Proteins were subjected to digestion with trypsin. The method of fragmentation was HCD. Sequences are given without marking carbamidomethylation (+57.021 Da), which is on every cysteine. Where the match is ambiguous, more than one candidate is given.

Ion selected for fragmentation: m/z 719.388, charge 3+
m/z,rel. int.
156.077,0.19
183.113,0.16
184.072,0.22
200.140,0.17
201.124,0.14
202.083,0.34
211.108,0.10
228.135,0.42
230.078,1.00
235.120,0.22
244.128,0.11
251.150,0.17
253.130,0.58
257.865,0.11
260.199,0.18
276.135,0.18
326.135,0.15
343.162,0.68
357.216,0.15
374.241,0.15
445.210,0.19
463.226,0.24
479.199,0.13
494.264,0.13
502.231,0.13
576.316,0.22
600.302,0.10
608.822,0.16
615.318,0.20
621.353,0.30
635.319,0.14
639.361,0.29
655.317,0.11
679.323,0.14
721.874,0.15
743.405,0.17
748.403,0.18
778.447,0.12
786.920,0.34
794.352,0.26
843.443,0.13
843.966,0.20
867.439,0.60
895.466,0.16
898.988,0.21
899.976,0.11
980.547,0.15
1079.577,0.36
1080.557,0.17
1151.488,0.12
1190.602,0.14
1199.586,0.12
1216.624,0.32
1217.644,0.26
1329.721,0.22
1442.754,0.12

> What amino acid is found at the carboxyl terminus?
K, that is, lysine.

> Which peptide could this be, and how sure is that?
NDLQISGVLHSVDQYLNIK, confident

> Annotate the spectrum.
202.083 (a2); 230.078 (b2); 244.128 (int SGV); 260.199 (y2); 326.135 (b3-NH3); 343.162 (b3); 357.216 (y3-NH3); 374.241 (y3); 600.302 (y10-NH3(2+)); 608.822 (y10(2+)); 743.405 (y13(2+)); 778.447 (y6); 786.920 (y14(2+)); 898.988 (y16-NH3(2+)); 1079.577 (y9); 1216.624 (y10); 1329.721 (y11)

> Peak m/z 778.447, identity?
The m/z 778.447 peak is y6, meaning the last 6 residues (QYLNIK), charge 1+.

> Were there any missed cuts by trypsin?
No, none.

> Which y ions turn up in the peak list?
y2, y3, y6, y9, y10, y11, y13 and y14.

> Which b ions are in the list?
b2 and b3.